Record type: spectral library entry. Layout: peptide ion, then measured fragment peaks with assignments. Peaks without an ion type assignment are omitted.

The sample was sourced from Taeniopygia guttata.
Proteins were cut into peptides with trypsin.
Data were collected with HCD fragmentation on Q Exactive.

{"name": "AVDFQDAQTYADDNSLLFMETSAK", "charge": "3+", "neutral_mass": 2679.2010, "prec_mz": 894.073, "masses": [1541.7124,1470.6837,1240.6278,1126.5833,1039.5469,976.4375,958.4238,926.4648,875.3855,813.3799,747.3292,676.2903,666.3165,561.2719,535.2731,506.1874,433.2131,406.2291,405.2146,391.1617,305.1831,286.1399,276.1342,265.1183,263.1017,237.1232,235.1070,227.1756,200.1386,199.1806], "heights": [11,12,11,19,27,13,14,82,12,100,9,12,43,9,21,8,8,30,10,15,18,41,8,9,9,17,21,15,9,15], "assignment": ["y14","y13","y11","y10","y9","b9","b9-H2O","y8","b8","y7","b7","b6","y6","b5","y5","internal DFQD","b4","y4","a4","internal DFQ","y3","b3","internal FQ","internal TY","internal DF","internal TY-CO","internal YA","internal LL","y2-H2O","internal LL-CO"]}
Probability: 99%

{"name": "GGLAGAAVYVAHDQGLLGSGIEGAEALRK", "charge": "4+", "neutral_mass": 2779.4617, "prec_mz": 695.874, "masses": [1300.7302,1187.6381,1182.5862,1130.6160,1092.5728,1043.5848,986.5698,961.5110,873.4785,855.4629,744.4354,616.3775,594.3182,487.3354,427.2319,399.2339,299.1716,271.1760,271.1400,242.1504,228.1342,227.1755,200.1384,200.1030,199.1807], "heights": [15,51,18,14,15,25,14,9,79,9,71,17,11,15,10,16,26,26,13,9,100,9,18,35,14], "assignment": ["y13","y12","b13","y11","y21++","y10","y9","y19++","y8","y8-H2O","y7","y5","y12++","y4","b6","a6","b4","a4","internal AGAA","internal GLA","b3","internal LL","a3","internal AGA","internal LL-CO"]}
Probability: 99%

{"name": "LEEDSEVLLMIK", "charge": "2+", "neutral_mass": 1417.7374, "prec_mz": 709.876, "masses": [1176.6167,1047.5807,932.5467,716.4781,617.4075,504.3221,391.2370,316.1507,260.1970,243.1336,229.1183,227.1755,215.1391,213.1601,201.1230,199.1802,185.1647,147.1127,130.0866,129.1024,102.0553], "heights": [30,16,13,11,16,17,21,9,25,67,14,28,100,10,29,26,14,37,17,36,22], "assignment": ["y10","y9","y8","y6","y5","y4","y3","internal SEV","y2","b2","internal EV","internal LL","a2","internal VL","internal EV-CO","internal LL-CO","internal VL-CO","y1","y1-NH3","y1-H2O","immonium E"]}
Probability: 99%

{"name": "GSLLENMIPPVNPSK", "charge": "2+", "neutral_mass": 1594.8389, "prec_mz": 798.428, "masses": [1225.6206,982.5313,851.4997,745.3524,738.4138,728.3279,720.4003,641.3612,597.2916,445.2401,408.2240,371.2283,331.1991,258.1443,243.1347,240.1338,227.1754,215.1388,211.1438,201.1232,199.1804,197.1279,147.1127,130.0869,129.1024], "heights": [5,4,12,4,100,6,4,5,5,8,9,4,9,11,5,15,18,6,3,3,19,4,8,6,9], "assignment": ["y11","y9","y8","b7","y7","b7-NH3","y7-H2O","y6","b6-NH3","y4","internal PPVN","b4","y3","b3","internal LE","b3-H2O","internal LL","internal LE-CO","internal IP","internal SL","internal LL-CO","internal PV","y1","y1-NH3","y1-H2O"]}
Probability: 99%